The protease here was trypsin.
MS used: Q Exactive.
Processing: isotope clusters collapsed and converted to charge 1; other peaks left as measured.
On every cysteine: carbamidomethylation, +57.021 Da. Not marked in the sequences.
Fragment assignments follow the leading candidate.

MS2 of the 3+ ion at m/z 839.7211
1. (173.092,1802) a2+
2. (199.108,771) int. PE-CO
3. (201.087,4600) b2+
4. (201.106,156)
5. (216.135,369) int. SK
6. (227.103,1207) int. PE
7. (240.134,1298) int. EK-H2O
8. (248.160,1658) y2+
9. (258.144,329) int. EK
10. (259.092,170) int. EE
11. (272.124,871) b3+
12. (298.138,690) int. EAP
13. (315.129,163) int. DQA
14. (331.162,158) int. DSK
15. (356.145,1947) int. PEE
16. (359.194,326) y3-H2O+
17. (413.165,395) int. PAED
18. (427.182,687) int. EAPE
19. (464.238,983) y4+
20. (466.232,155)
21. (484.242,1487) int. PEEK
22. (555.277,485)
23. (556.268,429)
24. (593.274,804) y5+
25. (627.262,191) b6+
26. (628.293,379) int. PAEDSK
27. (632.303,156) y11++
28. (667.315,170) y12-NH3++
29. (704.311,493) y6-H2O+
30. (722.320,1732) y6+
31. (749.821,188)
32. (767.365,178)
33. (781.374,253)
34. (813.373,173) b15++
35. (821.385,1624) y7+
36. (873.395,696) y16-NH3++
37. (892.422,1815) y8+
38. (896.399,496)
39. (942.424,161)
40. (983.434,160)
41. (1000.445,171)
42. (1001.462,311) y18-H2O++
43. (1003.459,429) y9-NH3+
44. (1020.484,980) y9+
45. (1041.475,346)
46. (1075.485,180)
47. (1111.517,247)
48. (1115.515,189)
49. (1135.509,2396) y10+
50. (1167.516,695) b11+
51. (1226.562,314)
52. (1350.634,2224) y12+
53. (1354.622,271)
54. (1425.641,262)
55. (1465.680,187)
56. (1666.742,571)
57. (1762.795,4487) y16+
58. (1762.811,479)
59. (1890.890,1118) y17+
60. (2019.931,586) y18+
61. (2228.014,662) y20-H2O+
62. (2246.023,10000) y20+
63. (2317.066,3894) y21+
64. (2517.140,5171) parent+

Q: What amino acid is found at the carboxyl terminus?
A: The residue is lysine (K).

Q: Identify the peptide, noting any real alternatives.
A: AEAPEEKPAEDSKDQAVEESETK
Chance of being right: 0.99
Not ruled out: none

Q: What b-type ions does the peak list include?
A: b2, b3, b6, b11 and b15.

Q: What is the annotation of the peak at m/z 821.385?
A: Ion y7+ is the peak at m/z 821.385: the last 7 residues (VEESETK), charge 1+.

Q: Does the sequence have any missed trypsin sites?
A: Missed after K13; count 1.